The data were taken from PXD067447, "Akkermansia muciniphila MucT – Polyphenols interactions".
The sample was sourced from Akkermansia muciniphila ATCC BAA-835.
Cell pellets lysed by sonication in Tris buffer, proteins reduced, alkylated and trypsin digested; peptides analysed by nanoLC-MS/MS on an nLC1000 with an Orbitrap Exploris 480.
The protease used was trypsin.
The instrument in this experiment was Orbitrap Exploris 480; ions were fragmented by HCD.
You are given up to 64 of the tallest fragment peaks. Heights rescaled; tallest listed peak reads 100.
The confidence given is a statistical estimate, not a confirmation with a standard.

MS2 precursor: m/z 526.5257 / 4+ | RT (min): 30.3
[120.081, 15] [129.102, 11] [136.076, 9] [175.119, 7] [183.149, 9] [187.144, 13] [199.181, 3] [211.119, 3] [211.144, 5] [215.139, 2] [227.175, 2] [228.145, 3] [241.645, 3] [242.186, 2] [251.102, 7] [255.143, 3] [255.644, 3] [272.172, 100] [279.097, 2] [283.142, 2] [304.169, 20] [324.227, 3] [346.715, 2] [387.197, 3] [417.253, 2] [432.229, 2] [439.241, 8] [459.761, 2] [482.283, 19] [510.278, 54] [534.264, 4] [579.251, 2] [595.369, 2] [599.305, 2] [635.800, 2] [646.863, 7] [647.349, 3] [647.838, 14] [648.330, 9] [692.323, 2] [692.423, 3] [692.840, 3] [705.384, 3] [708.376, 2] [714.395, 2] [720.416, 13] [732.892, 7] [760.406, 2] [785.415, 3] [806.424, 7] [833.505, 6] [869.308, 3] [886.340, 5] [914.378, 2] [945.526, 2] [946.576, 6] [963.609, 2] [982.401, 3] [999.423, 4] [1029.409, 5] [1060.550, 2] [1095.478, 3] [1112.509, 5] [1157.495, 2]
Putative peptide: ARPGGAPILLKDCYNFDPR
How sure: high
Chemical formula: C94H147N27O26S
Monoisotopic mass: 2102.0731 Da
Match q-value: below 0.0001
Protein match: beta-N-acetylhexosaminidase (Amuc_1032, B2UQX3)
Species: Akkermansia muciniphila
Fragment annotation:
m/z 175.119: y1
m/z 272.172: y2
m/z 387.197: y3
m/z 534.264: y4
m/z 914.378: y7
m/z 1029.409: y8
m/z 1157.495: y9
m/z 579.251: y9(2+)
m/z 635.800: y10(2+)
m/z 228.145: b2
m/z 439.241: b5
m/z 510.278: b6
m/z 255.644: b6(2+)
m/z 304.169: b7(2+)
m/z 720.416: b8
m/z 833.505: b9
m/z 417.253: b9(2+)
m/z 946.576: b10
m/z 646.863: b13(2+)
m/z 785.415: b15(2+)
m/z 255.143: y2-NH3
m/z 211.119: b2-NH3
m/z 482.283: a6
m/z 692.423: a8
m/z 183.149: internal PI-CO
m/z 199.181: internal IL-CO
m/z 211.144: internal PI
m/z 227.175: internal IL
m/z 242.186: internal LK
m/z 283.142: internal PGGA
m/z 324.227: internal PIL
m/z 120.081: immonium F
m/z 136.076: immonium Y